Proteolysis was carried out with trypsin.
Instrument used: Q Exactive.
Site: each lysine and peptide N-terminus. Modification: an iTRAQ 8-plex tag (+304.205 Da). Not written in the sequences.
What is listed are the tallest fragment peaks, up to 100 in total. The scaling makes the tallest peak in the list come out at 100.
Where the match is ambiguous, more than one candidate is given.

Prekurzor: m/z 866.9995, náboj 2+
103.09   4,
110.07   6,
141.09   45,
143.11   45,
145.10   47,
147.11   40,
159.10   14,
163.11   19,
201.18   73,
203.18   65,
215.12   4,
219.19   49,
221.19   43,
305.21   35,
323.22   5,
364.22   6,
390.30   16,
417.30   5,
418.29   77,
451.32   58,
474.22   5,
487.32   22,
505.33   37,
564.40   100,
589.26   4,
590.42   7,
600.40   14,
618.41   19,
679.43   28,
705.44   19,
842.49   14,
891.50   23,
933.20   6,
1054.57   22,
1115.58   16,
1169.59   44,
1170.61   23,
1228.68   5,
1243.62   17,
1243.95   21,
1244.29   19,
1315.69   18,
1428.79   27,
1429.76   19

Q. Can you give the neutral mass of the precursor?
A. Computed: 1731.984 Da. Method: (m/z − 1.00728) × 2.

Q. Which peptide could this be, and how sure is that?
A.
1) LSISGEYN[Deamidated]LK 0.99

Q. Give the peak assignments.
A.
564.40  y2+
418.29  b1+
451.32  y1+
1169.59  b8+
505.33  b2+
305.21  cleaved tag
679.43  y3+
891.50  b6+
487.32  b2-H2O+
1054.57  b7+
618.41  b3+
705.44  b4+
1315.69  y9+
390.30  a1+
1115.58  y7+
600.40  b3-H2O+
842.49  y4+
590.42  a3+
1228.68  y8+

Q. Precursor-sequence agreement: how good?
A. The mass error is -1.4 ppm, as the calculated m/z is 867.0007.